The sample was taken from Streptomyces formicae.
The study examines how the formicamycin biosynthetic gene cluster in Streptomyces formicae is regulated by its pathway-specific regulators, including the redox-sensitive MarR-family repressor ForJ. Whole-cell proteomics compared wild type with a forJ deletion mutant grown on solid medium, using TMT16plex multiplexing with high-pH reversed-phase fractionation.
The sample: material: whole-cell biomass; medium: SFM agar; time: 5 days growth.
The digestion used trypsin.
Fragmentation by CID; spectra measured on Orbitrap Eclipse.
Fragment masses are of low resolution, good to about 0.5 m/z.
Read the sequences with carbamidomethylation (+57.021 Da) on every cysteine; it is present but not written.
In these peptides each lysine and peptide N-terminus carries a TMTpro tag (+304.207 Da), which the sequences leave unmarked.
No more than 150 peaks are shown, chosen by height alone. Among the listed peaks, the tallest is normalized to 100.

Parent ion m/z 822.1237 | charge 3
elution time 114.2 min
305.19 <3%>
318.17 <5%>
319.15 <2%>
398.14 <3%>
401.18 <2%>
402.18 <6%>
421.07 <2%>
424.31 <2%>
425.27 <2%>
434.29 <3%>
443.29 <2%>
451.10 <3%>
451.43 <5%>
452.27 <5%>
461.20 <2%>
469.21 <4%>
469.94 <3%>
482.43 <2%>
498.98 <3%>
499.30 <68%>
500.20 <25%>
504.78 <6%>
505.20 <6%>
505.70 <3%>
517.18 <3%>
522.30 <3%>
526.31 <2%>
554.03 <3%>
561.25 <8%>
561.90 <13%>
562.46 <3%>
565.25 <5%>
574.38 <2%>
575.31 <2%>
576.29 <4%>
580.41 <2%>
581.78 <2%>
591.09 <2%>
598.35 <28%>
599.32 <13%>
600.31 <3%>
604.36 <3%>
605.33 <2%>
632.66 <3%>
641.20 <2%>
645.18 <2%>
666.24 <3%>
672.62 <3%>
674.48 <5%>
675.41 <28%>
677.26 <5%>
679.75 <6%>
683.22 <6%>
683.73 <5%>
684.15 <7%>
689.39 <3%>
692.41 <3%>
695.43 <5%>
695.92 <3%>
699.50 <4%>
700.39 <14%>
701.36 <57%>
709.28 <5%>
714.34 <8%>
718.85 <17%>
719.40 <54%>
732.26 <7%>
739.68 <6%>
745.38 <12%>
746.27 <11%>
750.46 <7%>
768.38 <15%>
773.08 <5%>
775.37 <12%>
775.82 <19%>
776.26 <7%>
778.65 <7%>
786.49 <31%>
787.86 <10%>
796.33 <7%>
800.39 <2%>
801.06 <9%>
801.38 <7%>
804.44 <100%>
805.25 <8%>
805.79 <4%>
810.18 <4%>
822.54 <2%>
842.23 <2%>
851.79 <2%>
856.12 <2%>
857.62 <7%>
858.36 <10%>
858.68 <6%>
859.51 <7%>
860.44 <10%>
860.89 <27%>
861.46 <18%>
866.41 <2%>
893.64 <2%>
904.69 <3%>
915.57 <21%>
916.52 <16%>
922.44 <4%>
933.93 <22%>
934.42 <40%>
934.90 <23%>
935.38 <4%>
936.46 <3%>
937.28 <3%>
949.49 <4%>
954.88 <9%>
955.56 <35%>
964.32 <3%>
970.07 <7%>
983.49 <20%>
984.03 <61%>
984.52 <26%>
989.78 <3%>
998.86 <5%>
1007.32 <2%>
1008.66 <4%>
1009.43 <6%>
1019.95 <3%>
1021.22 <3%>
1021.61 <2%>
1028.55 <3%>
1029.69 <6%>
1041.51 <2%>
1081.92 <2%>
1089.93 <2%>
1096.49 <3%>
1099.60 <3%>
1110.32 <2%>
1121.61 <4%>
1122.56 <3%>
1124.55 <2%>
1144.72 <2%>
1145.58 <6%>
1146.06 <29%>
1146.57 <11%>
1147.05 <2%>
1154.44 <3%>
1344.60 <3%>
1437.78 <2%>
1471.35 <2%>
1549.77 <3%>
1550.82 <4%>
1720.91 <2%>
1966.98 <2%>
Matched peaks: y3 (402.18); y4 (499.30); y5 (598.35); y6 (745.38); y7 (858.36); y8 (915.57); y9 (1028.55); y10 (1099.60); b1 (452.27); b5 (866.41); b7 (1008.66); b8 (1121.61); b8^2 (561.25); b11^2 (718.85); b12 (1549.77); b12^2 (775.82); b13^2 (804.44); b14^2 (860.89); b15^2 (934.42); b16^2 (984.03); b19^2 (1146.06); a1 (424.31); y4 iso1 (500.20); y5 iso1 (599.32); y8 iso1 (916.52); b8 iso1 (1122.56); b12 iso1 (1550.82)
First choice: FPVFAAALDEALGLM(ox)VPQVR
Chance of being right: 90%
Molecular formula: C108[13C]7H183N25[15N]2O30S
Calculated monoisotopic mass: 2463.3520 Da
Share of listed intensity explained: 40%
Cleavages seen: 13 of 19
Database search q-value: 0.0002
Protein match: Malonyl CoA-acyl carrier protein transacylase (KY5_7337, A0A291QLM9)
Residues: 2117-2136
Neutral mass: 2463.349 Da
Residues the ladder does not order: P2-A5, D9-E10, Q18-V19